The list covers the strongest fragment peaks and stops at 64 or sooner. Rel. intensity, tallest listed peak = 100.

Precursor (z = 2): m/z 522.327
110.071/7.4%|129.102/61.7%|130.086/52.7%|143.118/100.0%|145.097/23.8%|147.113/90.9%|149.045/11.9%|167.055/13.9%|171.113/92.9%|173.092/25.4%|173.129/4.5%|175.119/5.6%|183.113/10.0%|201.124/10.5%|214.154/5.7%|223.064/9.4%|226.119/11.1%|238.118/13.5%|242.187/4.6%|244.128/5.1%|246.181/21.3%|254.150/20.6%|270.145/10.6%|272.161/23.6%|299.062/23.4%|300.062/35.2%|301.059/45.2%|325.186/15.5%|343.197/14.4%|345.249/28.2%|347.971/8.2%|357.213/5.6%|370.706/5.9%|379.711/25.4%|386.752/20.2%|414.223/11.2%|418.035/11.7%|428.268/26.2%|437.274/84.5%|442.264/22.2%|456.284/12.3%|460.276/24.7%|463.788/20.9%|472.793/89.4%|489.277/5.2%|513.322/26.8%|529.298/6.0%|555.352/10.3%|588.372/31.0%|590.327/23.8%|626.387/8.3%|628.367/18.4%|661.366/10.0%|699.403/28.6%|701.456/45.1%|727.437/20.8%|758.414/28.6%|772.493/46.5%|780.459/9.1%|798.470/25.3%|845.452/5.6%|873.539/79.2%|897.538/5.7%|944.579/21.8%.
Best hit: VATALKDVVK [99%]
Chemical formula: C47H86N12O14 | Theoretical neutral mass: 1042.6386 Da | Cleavages seen: 9 of 9 | Observed mass: 1042.639 Da | Residues whose order the peaks leave open: none
Ions assigned:
110.071/7.4% <n/a>|129.102/61.7% <y1-H2O>|130.086/52.7% <y1-NH3>|143.118/100.0% <a2>|145.097/23.8% <internal AT-CO>|147.113/90.9% <y1>|149.045/11.9% <n/a>|167.055/13.9% <n/a>|171.113/92.9% <b2>|173.092/25.4% <internal AT>|173.129/4.5% <n/a>|175.119/5.6% <n/a>|183.113/10.0% <n/a>|201.124/10.5% <n/a>|214.154/5.7% <n/a>|223.064/9.4% <n/a>|226.119/11.1% <n/a>|238.118/13.5% <n/a>|242.187/4.6% <internal LK>|244.128/5.1% <internal KD>|246.181/21.3% <y2>|254.150/20.6% <b3-H2O>|270.145/10.6% <n/a>|272.161/23.6% <b3>|299.062/23.4% <n/a>|300.062/35.2% <n/a>|301.059/45.2% <n/a>|325.186/15.5% <b4-H2O>|343.197/14.4% <b4>|345.249/28.2% <y3>|347.971/8.2% <n/a>|357.213/5.6% <internal LKD>|370.706/5.9% <n/a>|379.711/25.4% <n/a>|386.752/20.2% <y7^2>|414.223/11.2% <n/a>|418.035/11.7% <n/a>|428.268/26.2% <y8-H2O^2>|437.274/84.5% <y8^2>|442.264/22.2% <y4-H2O>|456.284/12.3% <b5>|460.276/24.7% <y4>|463.788/20.9% <y9-H2O^2>|472.793/89.4% <y9^2>|489.277/5.2% <n/a>|513.322/26.8% <precursor-H2O^2>|529.298/6.0% <n/a>|555.352/10.3% <n/a>|588.372/31.0% <y5>|590.327/23.8% <n/a>|626.387/8.3% <n/a>|628.367/18.4% <n/a>|661.366/10.0% <n/a>|699.403/28.6% <b7>|701.456/45.1% <y6>|727.437/20.8% <n/a>|758.414/28.6% <n/a>|772.493/46.5% <y7>|780.459/9.1% <b8-H2O>|798.470/25.3% <b8>|845.452/5.6% <n/a>|873.539/79.2% <y8>|897.538/5.7% <b9>|944.579/21.8% <y9>.

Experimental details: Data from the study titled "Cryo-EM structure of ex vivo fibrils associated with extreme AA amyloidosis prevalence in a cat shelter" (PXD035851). Species: Felis catus. Recorded for this sample: strain: domestic short hair; material: kidney; health: AA amyloidosis with renal failure; setting: animal shelter. The protease here was trypsin. Spectra were recorded on Q Exactive using HCD fragmentation.